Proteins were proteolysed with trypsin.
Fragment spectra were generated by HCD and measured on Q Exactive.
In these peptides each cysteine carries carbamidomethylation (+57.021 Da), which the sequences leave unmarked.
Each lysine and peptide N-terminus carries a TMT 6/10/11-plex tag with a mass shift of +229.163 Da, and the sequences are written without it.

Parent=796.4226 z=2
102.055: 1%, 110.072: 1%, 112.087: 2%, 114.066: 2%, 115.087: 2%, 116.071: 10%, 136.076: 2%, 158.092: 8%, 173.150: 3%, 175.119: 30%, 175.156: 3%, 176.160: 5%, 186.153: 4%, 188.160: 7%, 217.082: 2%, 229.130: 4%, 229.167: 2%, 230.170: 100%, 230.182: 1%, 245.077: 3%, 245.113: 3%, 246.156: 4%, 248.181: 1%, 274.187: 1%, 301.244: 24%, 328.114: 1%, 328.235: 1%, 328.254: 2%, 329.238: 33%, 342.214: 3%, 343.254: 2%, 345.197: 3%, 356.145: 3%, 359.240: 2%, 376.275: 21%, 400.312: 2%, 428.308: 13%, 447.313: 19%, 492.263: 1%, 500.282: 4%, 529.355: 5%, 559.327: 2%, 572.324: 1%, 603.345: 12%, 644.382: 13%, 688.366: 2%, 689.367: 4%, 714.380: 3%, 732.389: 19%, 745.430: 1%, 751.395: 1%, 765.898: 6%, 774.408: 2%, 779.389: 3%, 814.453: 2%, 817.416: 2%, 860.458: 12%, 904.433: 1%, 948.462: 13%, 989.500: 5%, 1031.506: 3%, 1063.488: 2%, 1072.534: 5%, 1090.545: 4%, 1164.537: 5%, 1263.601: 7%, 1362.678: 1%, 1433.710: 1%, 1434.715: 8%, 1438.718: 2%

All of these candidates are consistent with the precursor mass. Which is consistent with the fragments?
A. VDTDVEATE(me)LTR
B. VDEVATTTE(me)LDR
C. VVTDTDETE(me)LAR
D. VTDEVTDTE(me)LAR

Option C.

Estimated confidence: very likely
Peak labels:
imm(E)	102.055
imm(R-NH3)	112.087
y1-NH3	158.092
y1	175.119
internal TD	217.082
y2-NH3	229.130
whole tag	230.170
internal DE	245.077
internal TE(me)	245.113
y2	246.156
a1	301.244
b1	329.238
y3-NH3	342.214
y3	359.240
a2	400.312
b2	428.308
b3	529.355
y5	603.345
b4	644.382
y6-H2O	714.380
y6	732.389
b5	745.430
b6	860.458
y8	948.462
b7	989.500
y9	1063.488
b8-H2O	1072.534
b8	1090.545
y10	1164.537
y11	1263.601